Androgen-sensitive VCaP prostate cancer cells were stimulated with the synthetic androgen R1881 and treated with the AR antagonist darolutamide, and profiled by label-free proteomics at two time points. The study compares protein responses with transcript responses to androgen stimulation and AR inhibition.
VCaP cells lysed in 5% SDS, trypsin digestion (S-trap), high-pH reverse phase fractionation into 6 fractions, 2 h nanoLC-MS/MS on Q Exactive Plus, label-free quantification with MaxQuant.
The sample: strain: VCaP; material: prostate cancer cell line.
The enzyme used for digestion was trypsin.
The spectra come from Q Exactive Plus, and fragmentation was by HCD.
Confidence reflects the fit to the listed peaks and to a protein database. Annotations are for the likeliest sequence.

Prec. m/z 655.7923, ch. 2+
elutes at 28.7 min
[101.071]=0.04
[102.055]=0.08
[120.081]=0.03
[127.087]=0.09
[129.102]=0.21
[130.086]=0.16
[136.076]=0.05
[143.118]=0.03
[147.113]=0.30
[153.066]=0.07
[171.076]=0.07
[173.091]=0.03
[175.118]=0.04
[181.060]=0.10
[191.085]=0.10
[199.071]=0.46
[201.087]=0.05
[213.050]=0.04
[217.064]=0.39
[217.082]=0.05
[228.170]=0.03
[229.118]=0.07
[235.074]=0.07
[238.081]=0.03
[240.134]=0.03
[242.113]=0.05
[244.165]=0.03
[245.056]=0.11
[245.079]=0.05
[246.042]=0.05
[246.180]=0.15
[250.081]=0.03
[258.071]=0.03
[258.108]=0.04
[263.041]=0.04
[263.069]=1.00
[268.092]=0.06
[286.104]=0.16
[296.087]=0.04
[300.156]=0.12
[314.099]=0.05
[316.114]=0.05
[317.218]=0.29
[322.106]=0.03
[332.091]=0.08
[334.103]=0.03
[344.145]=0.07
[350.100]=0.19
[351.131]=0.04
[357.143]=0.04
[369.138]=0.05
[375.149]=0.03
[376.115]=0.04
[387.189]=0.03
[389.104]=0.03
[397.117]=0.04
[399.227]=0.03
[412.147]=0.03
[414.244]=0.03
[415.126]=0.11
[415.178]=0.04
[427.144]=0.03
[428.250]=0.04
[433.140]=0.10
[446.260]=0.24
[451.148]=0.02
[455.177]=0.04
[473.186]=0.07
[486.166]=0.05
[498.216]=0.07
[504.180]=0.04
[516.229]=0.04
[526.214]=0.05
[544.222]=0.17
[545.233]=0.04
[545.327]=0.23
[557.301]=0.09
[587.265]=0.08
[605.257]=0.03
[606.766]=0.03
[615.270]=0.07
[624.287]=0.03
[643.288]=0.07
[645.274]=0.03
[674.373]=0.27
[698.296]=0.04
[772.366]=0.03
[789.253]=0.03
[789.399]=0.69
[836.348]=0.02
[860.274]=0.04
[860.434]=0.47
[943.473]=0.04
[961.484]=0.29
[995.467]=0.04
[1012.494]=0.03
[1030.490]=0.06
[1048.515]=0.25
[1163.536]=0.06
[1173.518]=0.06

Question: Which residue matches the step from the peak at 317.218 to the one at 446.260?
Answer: Observed difference: 129.042. Matching residue: glutamate (E). Residue mass: 129.043.

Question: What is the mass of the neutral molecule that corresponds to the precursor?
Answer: Applying (m/z − 1.00728) × 2 yields 1309.570 Da.

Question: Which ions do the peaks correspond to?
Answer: 263.07 b_2, 789.40 y_7, 860.43 y_8, 199.07 b_2-CH4SO, 147.11 y_1, 961.48 y_9, 317.22 y_3, 674.37 y_6, 1048.52 y_10, 446.26 y_4, 545.33 y_5, 129.10 y_1-H2O, 350.10 b_3, 286.10 b_3-CH4SO, 130.09 y_1-NH3, 246.18 y_2, 300.16 int VEA, 245.06 b_2-H2O, 433.14 b_4-H2O, 332.09 b_3-H2O, 102.06 Imm-E, 344.15 int N(deam)EV, 235.07 a_2, 473.19 int N(deam)EVE, 229.12 int EV, 1163.54 y_11, 201.09 int EA, 316.11 int AN(deam)E, 943.47 y_9-H2O, 504.18 b_5-H2O, 428.25 y_4-H2O, 415.18 int AN(deam)EV, 375.15 int DSTA, 772.37 y_7-NH3, 173.09 int TA, 228.17 y_2-H2O, 322.11 a_3, 451.15 b_4

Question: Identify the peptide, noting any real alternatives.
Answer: M(ox)DSTAN(deam)EVEAVK
Estimated probability: 0.99

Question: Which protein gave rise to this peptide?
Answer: Protein disulfide-isomerase (P4HB, P07237), residues 425 to 436.